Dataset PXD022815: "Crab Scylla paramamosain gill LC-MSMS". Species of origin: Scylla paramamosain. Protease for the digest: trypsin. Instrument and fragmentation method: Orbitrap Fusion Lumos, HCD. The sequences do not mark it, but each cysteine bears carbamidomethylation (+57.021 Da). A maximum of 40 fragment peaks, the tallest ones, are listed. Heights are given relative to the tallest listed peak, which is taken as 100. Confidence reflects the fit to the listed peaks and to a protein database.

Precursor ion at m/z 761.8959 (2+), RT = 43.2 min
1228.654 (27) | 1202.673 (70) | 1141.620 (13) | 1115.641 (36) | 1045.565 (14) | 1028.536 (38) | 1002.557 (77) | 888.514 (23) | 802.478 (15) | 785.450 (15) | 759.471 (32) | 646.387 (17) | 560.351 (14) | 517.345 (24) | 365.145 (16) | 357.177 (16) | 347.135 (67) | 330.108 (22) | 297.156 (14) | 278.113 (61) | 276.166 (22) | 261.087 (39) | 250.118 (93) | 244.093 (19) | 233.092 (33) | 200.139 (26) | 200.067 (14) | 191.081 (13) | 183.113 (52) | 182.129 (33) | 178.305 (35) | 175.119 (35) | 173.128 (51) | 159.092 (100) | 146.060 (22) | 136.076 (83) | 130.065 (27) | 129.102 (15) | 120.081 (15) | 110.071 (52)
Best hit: unidentified